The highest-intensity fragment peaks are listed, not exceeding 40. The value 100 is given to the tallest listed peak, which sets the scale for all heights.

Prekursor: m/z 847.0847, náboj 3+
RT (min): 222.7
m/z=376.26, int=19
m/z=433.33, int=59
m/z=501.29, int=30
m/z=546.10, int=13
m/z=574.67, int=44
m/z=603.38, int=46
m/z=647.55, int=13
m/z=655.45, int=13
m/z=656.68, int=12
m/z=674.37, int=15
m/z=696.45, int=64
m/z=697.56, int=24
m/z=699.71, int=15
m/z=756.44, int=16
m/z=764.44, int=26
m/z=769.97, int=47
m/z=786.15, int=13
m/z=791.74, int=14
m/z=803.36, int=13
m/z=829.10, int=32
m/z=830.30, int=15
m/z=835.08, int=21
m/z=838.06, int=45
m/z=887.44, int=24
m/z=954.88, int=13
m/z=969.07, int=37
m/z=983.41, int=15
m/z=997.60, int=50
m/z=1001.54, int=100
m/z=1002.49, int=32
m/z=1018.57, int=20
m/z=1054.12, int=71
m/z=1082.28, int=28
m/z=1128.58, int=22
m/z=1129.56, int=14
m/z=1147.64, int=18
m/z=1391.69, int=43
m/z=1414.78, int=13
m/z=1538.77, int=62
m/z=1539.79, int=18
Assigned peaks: {"376.26": "y1 +K(tmt)", "433.33": "y2 +G", "603.38": "y4 +GL", "674.37": "y5 +A", "1001.54": "y8 +PDD", "501.29": "y8++", "574.67": "y9++ +F", "756.44": "b5", "887.44": "b6 +M", "1018.57": "b7 +M", "1147.64": "b8 +E", "1391.69": "b10 +DE", "696.45": "b10++", "1538.77": "b11 +F", "769.97": "b11++", "969.07": "b15++", "997.60": "b16++ +G", "1054.12": "b17++ +L", "1002.49": "y8 isotope", "1539.79": "b11 isotope"}
Match: (tmt)-VQIADMMEDEFPDDAGLGK(tmt) [very high, 99%]
Modified residues: a TMT 6/10/11-plex tag on the N-terminus and a TMT 6/10/11-plex tag on K19
Formula: C104[13C]8H177N23[15N]2O37S2
Theoretical neutral mass: 2538.2388 Da
Error: -2.6 ppm
Share of listed intensity explained: 68%
Bonds covered: 11 of 18
Order not fixed by the main ion series: V1-D5, D9-E10, P12-D14

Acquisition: Organism of origin: Rattus norvegicus. Sample details: strain: Han Wistar (RjHan:WI); time: 12 weeks on diet; diet: CDAA and CSAA animals mixed in one TMT plex. Digestion enzyme: trypsin. The measurements used Orbitrap Fusion Lumos as the mass spectrometer and CID for fragmentation. MS2 resolution: low (0.5 m/z tolerance).